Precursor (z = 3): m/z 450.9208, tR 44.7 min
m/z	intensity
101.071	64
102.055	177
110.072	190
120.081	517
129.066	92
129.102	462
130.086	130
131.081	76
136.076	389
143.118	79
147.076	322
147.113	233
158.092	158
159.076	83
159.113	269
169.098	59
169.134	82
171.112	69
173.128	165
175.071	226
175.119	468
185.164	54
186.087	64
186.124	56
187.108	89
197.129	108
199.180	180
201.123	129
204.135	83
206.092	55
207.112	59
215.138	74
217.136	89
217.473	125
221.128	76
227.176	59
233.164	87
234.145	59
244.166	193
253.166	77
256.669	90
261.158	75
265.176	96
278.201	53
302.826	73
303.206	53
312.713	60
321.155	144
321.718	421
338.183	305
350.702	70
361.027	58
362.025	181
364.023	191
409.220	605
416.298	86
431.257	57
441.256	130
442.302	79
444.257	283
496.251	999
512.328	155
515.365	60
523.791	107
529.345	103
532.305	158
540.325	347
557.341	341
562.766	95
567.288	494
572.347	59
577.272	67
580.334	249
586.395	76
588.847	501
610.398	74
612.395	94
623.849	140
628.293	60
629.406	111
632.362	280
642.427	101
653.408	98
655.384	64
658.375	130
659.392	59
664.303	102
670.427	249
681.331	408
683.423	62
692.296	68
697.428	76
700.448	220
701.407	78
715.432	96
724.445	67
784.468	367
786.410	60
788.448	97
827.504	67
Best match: SSLRLLNASAYR, probability 99%
PTMs: none
Molecular formula: C58H99N19O18
Calculated mass: 1349.7415 Da
Precursor mass error: -0.7 ppm
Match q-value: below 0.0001
Protein match: ARF GTPase-activating protein GIT1 (Git1, Q68FF6)
Residues: 709-720
Organism: Mus musculus
Stretches of unproven order: none
Fragment matches: y1 (175.119); y2 (338.183); y3 (409.220); y4 (496.251); y5 (567.288); y6 (681.331); y9++ (532.305); y10++ (588.847); y11++ (632.362); b2 (175.071); b4 (444.257); b5 (557.341); b6 (670.427); b7 (784.468); y1-NH3 (158.092); y2-NH3 (321.155); y6-NH3 (664.303); y9-NH3++ (523.791); y10-NH3++ (580.334); y11-NH3++ (623.849); a2 (147.076); a5 (529.345); a6 (642.427); int AS-CO (131.081); int AS (159.076); int SL-CO (173.128); int NA (186.087); int LL-CO (199.180); int SL (201.123); int LL (227.176); Imm-Y (136.076)
Apparently also in the isolation window: GRLNVLANVIRK (3+), giving y1 (147.113); y3 (416.298); b4 (441.256); y4 (515.365); b5 (540.325); y5 (629.406); b6 (653.408); y6 (700.448); b7 (724.445)

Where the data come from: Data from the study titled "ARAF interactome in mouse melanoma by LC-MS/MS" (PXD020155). Species of origin: Mus musculus. Conditions of this sample: strain: NRAS-mutated mouse melanoma cells; material: cultured melanoma cells; medium: HAM F-12 with 10% fetal bovine serum; extract: anti-ARAF immunoprecipitation, on-bead tryptic digest. Digestion was done with trypsin. MS instrument: Q Exactive HF-X | fragmentation: HCD.